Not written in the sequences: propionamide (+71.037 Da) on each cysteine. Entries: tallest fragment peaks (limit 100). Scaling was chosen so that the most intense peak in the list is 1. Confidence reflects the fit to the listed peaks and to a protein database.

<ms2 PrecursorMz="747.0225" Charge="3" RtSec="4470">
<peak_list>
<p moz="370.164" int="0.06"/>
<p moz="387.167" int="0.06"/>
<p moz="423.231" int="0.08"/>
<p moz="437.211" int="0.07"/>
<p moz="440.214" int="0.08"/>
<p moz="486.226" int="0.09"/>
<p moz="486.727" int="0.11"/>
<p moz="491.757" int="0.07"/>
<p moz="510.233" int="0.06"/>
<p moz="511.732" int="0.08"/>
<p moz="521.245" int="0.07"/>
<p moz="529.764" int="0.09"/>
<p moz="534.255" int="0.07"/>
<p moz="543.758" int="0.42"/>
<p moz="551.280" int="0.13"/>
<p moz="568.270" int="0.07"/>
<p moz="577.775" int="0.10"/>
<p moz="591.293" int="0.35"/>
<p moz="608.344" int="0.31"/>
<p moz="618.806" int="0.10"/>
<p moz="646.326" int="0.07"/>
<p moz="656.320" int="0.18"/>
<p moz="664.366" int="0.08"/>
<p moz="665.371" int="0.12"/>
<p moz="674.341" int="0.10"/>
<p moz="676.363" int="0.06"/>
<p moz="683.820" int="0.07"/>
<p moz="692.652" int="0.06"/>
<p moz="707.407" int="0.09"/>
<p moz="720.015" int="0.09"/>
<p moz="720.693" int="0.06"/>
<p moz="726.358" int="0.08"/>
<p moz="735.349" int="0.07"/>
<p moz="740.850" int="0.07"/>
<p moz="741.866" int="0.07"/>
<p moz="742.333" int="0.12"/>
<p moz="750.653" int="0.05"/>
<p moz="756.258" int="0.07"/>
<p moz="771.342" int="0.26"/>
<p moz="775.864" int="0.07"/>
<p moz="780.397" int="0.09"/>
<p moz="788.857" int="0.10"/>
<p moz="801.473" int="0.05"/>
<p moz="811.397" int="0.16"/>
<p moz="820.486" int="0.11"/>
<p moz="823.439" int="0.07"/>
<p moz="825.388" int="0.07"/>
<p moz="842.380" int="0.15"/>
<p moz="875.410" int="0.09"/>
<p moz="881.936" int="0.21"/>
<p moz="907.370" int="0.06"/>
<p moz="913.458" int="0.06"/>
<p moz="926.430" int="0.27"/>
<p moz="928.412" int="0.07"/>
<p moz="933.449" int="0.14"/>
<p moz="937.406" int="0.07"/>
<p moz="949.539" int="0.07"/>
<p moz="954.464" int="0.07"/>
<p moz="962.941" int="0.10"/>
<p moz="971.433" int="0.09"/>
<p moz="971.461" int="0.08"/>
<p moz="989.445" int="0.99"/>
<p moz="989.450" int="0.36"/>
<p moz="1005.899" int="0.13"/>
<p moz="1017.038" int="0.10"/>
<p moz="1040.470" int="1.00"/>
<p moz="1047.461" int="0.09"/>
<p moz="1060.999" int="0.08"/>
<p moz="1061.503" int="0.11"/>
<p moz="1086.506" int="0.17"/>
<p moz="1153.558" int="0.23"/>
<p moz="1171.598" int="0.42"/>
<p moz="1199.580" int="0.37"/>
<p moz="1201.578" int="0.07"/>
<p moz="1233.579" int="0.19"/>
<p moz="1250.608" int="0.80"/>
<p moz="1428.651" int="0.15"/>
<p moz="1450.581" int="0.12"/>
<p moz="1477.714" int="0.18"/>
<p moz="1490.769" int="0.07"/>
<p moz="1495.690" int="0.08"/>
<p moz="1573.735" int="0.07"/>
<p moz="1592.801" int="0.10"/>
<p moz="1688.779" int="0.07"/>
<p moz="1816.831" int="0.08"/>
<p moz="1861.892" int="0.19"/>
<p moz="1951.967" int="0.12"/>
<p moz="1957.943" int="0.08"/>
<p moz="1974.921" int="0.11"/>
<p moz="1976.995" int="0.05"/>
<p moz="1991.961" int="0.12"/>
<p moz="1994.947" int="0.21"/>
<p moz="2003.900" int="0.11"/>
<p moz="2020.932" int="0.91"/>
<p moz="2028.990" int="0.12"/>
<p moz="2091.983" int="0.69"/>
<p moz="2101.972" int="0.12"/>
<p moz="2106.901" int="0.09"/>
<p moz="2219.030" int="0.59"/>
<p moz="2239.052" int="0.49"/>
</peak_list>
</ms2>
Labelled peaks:
* 423.231 = y3 +FEK
* 551.280 = y4 +Q
* 664.366 = y5 +I
* 811.397 = y6 +M(+15.99)
* 926.430 = y7 +D
* 1040.470 = y8 +N
* 1153.558 = y9 +L
* 1250.608 = y10 +P
* 2020.932 = y16
* 2091.983 = y17 +A
* 591.293 = b5
* 989.450 = b8 +PWD
* 1086.506 = b9 +P
* 543.758 = b9(2+)
* 1199.580 = b10 +L
* 1428.651 = b12 +ND
* 1688.779 = b14 +M(+15.99)I
* 1816.831 = b15 +Q
* 534.255 = y4-NH3
* 511.732 = y8-H2O(2+)
* 568.270 = y9-H2O(2+)
* 1233.579 = y10-NH3
* 2003.900 = y16-NH3
* 971.433 = b8-H2O
* 486.226 = b8-H2O(2+)
* 2239.052 = precursor
* 440.214 = int. DPLN
Best hit: FADTRPWDPLNDM(+15.99)IQFEK
Assignment confidence: confident, 99%
Formula: C101H147N25O31S; Theoretical neutral mass: 2238.0416 Da; Error: +1.8 ppm; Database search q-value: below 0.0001; Protein: Oxysterol-binding protein-related protein 8 (OSBPL8, Q9BZF1); Protein positions: 745-762; Residues the ladder does not order: D3-R5, P6-D8, F16-K18

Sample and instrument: organism=Homo sapiens. Experimental condition: material: cerebral cortex; clinical group: chronic traumatic encephalopathy; extract: sarkosyl-insoluble fraction. Digestion: trypsin. Acquired on timsTOF Pro.